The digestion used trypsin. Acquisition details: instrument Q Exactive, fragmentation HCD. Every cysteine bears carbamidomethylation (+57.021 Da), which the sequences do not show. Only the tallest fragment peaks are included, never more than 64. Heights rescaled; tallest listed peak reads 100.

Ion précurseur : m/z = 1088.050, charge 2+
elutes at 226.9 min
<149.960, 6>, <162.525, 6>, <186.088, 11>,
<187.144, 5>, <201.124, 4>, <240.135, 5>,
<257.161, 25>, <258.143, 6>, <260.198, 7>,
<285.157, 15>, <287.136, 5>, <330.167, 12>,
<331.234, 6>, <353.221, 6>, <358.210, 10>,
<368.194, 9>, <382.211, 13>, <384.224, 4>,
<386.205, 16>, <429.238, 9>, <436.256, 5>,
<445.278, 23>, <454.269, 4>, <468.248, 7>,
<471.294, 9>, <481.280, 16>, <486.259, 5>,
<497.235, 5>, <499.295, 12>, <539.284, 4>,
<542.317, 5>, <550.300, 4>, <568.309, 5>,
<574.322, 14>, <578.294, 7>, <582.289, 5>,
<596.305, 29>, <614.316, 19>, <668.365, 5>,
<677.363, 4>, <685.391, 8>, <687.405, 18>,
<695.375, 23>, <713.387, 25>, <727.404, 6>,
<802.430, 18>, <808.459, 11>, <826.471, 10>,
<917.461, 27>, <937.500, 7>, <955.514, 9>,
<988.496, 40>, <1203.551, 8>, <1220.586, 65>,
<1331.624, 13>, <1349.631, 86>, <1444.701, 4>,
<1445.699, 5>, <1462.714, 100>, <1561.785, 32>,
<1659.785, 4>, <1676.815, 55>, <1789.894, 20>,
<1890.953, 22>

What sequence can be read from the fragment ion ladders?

The precursor's neutral mass is 2174.085 Da, given m/z 1088.050 and charge 2+.

y ladder, read from the C-terminal end, beginning with water plus a proton (19.018):
y2 260.198: +241.180 = tentatively K + L/I, order unknown
y3 331.234: +71.036 = A
y4 445.278: +114.044 = N
y5 574.322: +129.044 = E
y6 687.405: +113.083 = L/I
y7 802.430: +115.025 = D
y8 917.461: +115.031 = D
y9 988.496: +71.035 = A
y11 1220.586: +232.090 = tentatively M + T, order unknown
y12 1349.631: +129.045 = E
y13 1462.714: +113.083 = L/I
y14 1561.785: +99.071 = V
y15 1676.815: +115.030 = tentatively D
y16 1789.894: +113.079 = L/I
y17 1890.953: +101.059 = T
From the last y ion up to MH+: 284.14 = tentatively F + H, or Q + R, order unknown

Stepping through the b ions from the N-terminus, beginning from a proton (1.007):
b? 186.088: +185.081 = tentatively A + N, or G + Q, order unknown
b? 285.157: +99.069 = V
b? 386.205: +101.048 = T
b? 499.295: +113.090 = L/I
b? 614.316: +115.021 = tentatively D
b? 713.387: +99.071 = V
b? 826.471: +113.084 = L/I
b? 955.514: +129.043 = E

Together the steps give {185.081}VTL{115.021}VLE{232.090}ADDLENA{241.180}, with each open stretch written as its mass. Mass does not tell L from I, so L stands for either.

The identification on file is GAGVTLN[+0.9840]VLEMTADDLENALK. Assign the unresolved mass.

185.081: GAG, 185.080 by calculation
115.021: N[+0.9840], 115.027 by calculation
232.090: MT, 232.088 by calculation
241.180: LK, 241.179 by calculation
The peptide's calculated mass is 2174.078 Da.

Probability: 0.99
Marked peaks: b3 = 186.09; VT internal = 201.12; a4 = 257.16; y2 = 260.20; b4 = 285.16; TLN[+0.9840] internal = 330.17; y3 = 331.23; a5 = 358.21; b5-H2O = 368.19; b5 = 386.21; VTLN[+0.9840] internal = 429.24; y4 = 445.28; a6 = 471.29; b6-H2O = 481.28; b6 = 499.30; y5 = 574.32; b7-H2O = 596.31; b7 = 614.32; a8 = 685.39; y6 = 687.41; b8-H2O = 695.38; b8 = 713.39; y7 = 802.43; b9-H2O = 808.46; b9 = 826.47; y8 = 917.46; b10-H2O = 937.50; b10 = 955.51; y9 = 988.50; y11-NH3 = 1203.55; y11 = 1220.59; y12-H2O = 1331.62; y12 = 1349.63; y13-H2O = 1444.70; y13-NH3 = 1445.70; y13 = 1462.71; y14 = 1561.79; y15-NH3 = 1659.79; y15 = 1676.82; y16 = 1789.89; y17 = 1890.95